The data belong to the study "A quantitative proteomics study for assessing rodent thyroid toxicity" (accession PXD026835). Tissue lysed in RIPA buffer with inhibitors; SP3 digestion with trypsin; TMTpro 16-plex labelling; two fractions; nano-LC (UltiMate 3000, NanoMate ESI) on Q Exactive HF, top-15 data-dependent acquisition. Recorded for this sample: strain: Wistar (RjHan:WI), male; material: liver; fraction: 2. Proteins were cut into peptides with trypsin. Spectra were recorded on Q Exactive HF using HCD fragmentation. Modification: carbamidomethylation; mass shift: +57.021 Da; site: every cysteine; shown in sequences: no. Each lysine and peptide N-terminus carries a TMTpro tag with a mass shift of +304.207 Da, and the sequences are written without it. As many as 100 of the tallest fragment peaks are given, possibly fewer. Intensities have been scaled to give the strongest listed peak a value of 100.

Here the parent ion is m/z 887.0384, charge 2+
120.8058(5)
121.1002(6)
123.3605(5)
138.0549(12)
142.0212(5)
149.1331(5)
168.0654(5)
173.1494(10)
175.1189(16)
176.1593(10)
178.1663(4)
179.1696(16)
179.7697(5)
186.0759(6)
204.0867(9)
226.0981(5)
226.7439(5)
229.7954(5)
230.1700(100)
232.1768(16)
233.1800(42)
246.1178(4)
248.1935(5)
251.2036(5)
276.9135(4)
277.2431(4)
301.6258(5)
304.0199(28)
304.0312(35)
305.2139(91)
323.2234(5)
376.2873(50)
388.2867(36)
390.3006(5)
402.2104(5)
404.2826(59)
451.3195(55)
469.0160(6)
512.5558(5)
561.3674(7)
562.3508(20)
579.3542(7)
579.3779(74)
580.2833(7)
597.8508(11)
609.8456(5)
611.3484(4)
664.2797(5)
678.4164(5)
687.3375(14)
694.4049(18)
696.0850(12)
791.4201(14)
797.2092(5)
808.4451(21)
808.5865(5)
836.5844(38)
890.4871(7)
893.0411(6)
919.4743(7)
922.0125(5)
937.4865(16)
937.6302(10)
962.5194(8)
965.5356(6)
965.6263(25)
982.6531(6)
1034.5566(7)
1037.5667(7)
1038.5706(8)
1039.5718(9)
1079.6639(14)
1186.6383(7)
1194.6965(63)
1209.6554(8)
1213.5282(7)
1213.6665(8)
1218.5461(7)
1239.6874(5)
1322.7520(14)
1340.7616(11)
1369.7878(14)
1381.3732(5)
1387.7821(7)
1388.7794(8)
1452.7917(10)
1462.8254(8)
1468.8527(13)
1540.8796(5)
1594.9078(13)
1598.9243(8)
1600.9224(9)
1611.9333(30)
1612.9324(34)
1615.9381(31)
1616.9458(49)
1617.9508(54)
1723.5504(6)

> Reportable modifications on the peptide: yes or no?
Negative.

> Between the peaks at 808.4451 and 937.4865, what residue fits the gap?
Observed difference: 129.0414. Matching residue: glutamate (E). Residue mass: 129.0426.

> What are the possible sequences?
VKENDQK (secure)

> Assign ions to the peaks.
mz,ion
305.21,tag ion
579.38,y2
1194.70,b5
404.28,b1
451.32,y1
376.29,a1
836.58,b2
965.63,b3
808.45,y4
562.35,y2-NH3
694.40,y3
937.49,y5
1079.66,b4
1369.79,y6
1322.75,b6
791.42,y4-NH3
597.85,b5++
937.63,a3
919.47,y5-H2O
561.37,y2-H2O
808.59,a2

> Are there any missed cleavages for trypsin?
No cut occurred after K2, so the count is 1.

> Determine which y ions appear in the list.
y1, y2, y3, y4, y5 and y6.

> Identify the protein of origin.
Large ribosomal subunit protein eL21 (Rpl21, P20280), residues 109 to 115 (not unique: other genes encoding it, 14).